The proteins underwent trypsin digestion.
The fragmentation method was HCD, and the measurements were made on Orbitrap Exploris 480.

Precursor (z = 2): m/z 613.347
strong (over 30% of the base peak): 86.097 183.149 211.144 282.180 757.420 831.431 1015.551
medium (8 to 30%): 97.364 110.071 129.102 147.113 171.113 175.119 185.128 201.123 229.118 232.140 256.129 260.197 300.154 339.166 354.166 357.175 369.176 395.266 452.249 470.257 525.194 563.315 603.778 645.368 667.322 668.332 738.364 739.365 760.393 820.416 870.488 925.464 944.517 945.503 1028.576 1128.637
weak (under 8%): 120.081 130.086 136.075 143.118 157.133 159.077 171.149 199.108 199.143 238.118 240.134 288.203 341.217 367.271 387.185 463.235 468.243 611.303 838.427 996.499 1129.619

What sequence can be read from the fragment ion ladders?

The precursor at m/z 613.347 with charge 2+ has a neutral mass of 1224.679 Da.

y series, C-terminal end first, starting from the mass of water plus a proton (19.018):
y1 175.119: +156.101 = R
y2 288.203: +113.084 = L/I
y 645.368: +357.165 = a gap (residues unknown)
y 760.393: +115.025 = D
y 831.431: +71.038 = A
y 944.517: +113.086 = L/I
y 1015.551: +71.034 = A
y 1128.637: +113.086 = L/I
The last y ion falls 97.05 short of MH+, which corresponds to P

b ions in order from the N-terminus, measured from a proton (1.007):
b2 211.144: +210.137 = a gap, perhaps L/I + P
b3 282.180: +71.036 = A
b4 395.266: +113.086 = L/I

These steps get as far as PLALAD(357.165 Da)LR, leaving the gaps open. L = Leu or Ile.

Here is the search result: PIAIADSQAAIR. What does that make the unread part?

357.165 Da is SQAA, whose residues add up to 357.165.
Its calculated mass is 1224.683 Da, and the precursor gives 1224.679.

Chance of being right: 0.99
Annotated peaks: 86.097 -> Imm-L/I | 157.133 -> int IA-CO | 175.119 -> y1 | 183.149 -> a2 | 185.128 -> int IA | 211.144 -> b2 | 282.180 -> b3 | 288.203 -> y2 | 300.154 -> int IAD | 367.271 -> a4 | 387.185 -> int IADS | 395.266 -> b4 | 563.315 -> b6-H2O | 645.368 -> y6 | 760.393 -> y7 | 831.431 -> y8 | 944.517 -> y9 | 1015.551 -> y10 | 1128.637 -> y11